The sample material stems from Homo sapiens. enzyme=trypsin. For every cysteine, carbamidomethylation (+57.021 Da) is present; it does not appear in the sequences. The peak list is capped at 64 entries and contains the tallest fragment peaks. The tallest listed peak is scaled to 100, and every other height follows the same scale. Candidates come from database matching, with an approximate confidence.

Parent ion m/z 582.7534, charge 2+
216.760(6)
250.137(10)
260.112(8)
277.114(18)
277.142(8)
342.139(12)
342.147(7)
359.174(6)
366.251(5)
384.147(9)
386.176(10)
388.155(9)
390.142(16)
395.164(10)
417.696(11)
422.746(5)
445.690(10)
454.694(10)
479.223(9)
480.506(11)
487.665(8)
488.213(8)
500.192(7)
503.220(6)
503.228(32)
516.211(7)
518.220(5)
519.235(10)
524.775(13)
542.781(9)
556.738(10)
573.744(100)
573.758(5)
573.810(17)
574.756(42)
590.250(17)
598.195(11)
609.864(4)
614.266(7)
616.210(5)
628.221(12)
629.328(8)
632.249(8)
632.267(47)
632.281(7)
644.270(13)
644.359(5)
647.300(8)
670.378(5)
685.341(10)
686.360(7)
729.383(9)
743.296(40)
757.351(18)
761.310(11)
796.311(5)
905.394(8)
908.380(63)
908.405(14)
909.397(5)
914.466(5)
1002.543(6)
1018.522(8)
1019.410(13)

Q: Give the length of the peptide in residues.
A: 8 residues long.

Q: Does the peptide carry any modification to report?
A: Yes, record phosphorylation on Y7.

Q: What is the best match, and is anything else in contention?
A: QQFEELY(ph)K
Posterior probability: 99%

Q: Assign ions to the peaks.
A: 390.142 -> y_2; 503.228 -> y_3; 632.267 -> y_4; 761.310 -> y_5; 908.380 -> y_6; 454.694 -> y_6++; 743.296 -> y_5-H2O; 445.690 -> y_6-H2O++; 1019.410 -> y_7-NH3; 516.211 -> b_4-NH3; 644.270 -> b_5-H2O; 757.351 -> b_6-H2O; 573.744 -> prec-H2O++

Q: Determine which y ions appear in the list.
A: y2, y3, y4, y5 and y6.

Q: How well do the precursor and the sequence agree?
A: Using the theoretical m/z of 582.7523, one obtains an error of +1.9 ppm.